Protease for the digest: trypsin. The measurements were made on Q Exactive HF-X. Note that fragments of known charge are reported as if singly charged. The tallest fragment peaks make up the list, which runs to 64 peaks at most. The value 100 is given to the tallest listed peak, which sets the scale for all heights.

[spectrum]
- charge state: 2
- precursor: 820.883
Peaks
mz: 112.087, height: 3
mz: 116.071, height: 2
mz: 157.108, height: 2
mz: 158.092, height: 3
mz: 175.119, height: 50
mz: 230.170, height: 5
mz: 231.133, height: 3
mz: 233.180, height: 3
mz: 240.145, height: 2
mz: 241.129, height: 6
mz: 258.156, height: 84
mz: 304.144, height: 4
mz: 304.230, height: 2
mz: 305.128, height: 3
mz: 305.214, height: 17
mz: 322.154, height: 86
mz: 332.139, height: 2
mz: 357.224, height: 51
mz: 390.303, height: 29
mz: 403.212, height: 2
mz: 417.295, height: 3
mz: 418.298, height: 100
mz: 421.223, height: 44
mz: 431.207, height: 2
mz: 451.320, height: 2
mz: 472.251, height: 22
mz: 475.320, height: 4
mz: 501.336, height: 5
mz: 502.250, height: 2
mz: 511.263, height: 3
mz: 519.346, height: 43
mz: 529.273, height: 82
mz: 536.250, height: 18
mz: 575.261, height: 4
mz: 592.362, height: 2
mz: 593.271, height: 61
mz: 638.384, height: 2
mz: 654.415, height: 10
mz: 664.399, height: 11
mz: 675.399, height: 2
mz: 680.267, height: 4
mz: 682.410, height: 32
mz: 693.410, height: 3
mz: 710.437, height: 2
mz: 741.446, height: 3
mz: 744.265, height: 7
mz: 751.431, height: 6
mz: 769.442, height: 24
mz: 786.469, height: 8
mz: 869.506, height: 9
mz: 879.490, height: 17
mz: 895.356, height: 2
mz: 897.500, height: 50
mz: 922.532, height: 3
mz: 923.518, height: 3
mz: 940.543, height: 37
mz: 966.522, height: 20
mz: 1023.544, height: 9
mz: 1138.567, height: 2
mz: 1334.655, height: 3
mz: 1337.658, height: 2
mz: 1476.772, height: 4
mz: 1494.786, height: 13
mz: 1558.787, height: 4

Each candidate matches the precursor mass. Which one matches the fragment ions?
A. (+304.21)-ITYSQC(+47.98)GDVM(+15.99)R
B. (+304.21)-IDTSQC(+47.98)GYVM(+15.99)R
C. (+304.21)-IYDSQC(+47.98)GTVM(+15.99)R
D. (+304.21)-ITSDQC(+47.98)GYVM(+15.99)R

(+304.21)-ITYSQC(+47.98)GDVM(+15.99)R, candidate A. The matched b and y ions number 11 for A, 4 for B, 4 for C and 5 for D.

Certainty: good
Peak assignments:
- R-NH3 immonium, 112.087
- y(1)-H2O, 157.108
- y(1)-NH3, 158.092
- y(1), 175.119
- y(2)-CH4SO, 258.156
- y(2)-H2O, 304.144
- y(2)-NH3, 305.128
- whole tag, 305.214
- y(2), 322.154
- y(3)-CH4SO, 357.224
- a(1), 390.303
- y(3)-H2O, 403.212
- b(1), 418.298
- y(3), 421.223
- y(4)-CH4SO, 472.251
- b(2)-H2O, 501.336
- b(2), 519.346
- y(5)-CH4SO, 529.273
- y(4), 536.250
- y(5)-H2O, 575.261
- y(5), 593.271
- a(3), 654.415
- b(3)-H2O, 664.399
- y(6)-CH4SO, 680.267
- b(3), 682.410
- a(4), 741.446
- y(6), 744.265
- b(4)-H2O, 751.431
- b(4), 769.442
- a(5), 869.506
- b(5)-H2O, 879.490
- y(8)-CH4SO, 895.356
- b(5), 897.500